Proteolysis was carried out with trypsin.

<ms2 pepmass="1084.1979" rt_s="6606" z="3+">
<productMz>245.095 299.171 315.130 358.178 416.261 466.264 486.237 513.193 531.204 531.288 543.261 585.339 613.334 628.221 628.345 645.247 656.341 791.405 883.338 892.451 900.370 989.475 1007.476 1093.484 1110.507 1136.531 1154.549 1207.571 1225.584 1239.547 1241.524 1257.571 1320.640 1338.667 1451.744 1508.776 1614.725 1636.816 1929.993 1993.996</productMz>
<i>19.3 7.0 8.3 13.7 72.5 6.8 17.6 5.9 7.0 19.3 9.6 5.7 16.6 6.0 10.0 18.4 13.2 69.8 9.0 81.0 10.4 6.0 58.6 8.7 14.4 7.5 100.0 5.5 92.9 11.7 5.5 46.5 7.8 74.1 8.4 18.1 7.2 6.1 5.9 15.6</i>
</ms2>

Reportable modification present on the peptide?
Yes, the following: oxidation on M14 and deamidation on N26.

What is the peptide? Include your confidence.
{"NAESENPTGPIFPM[Oxidation]IQGILAFDTPYN[Deamidated]GLAR": "probable"}

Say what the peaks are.
int. PM[Oxidation] 245.095
int. IQG 299.171
b3 315.130
int. PM[Oxidation]I 358.178
y4 416.261
int. PTGPI 466.264
int. PM[Oxidation]IQ 486.237
b5-H2O 513.193
b5 531.204
y5 531.288
int. PM[Oxidation]IQG 543.261
int. PTGPIF 613.334
b6-NH3 628.221
b6 645.247
int. PM[Oxidation]IQGI 656.341
y7 791.405
b9-NH3 883.338
y8 892.451
b9 900.370
y9-H2O 989.475
y9 1007.476
b11-NH3 1093.484
b11 1110.507
y10-H2O 1136.531
y10 1154.549
y11-H2O 1207.571
y11 1225.584
b12 1257.571
y12 1338.667
y13 1451.744
y14 1508.776
y15 1636.816
y18-CH4SO 1929.993
y18 1993.996